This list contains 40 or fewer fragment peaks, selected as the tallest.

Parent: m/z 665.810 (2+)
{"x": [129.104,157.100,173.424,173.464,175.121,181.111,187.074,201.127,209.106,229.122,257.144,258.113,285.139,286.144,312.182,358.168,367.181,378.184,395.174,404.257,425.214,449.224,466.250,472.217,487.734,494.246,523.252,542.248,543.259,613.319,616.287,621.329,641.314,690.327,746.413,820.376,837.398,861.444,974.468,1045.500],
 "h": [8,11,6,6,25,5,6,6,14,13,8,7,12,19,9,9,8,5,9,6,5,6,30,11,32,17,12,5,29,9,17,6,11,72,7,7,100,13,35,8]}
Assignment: VGEAHFFAC(cam)HR
How sure: high, 99%
Other contenders: n/a
Modifications: carbamidomethylation on C9; Elemental formula: C59H83N19O15S; Calculated monoisotopic mass: 1329.6037 Da; Share of listed intensity explained: 84%; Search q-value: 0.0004; Protein: ABC transporter, ATP-binding protein (oppF4, D5RBU9); Location: 304-314; Species: Fusobacterium nucleatum; Order not shown by the fragments: none
Peaks accounted for: a_2 at 129.104; b_2 at 157.100; y_1 at 175.121; int. AH-CO at 181.111; int. GE at 187.074; int. AH at 209.106; int. HF-CO at 257.144; int. GEA at 258.113; int. HF at 285.139; b_3 at 286.144; y_2 at 312.182; int. GEAH at 395.174; a_5 at 466.250; y_3 at 472.217; y_7++ at 487.734; b_5 at 494.246; y_8++ at 523.252; y_4 at 543.259; a_6 at 613.319; y_10++ at 616.287; b_6 at 641.314; y_5 at 690.327; y_6-NH3 at 820.376; y_6 at 837.398; y_7 at 974.468; y_8 at 1045.500

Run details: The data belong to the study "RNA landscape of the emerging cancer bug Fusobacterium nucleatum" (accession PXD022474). Sample origin: Fusobacterium nucleatum subsp. nucleatum ATCC 23726. Experimental condition: strain: ATCC 23726. The proteins were cleaved with trypsin. The fragmentation method was HCD, and the measurements were made on Orbitrap Fusion.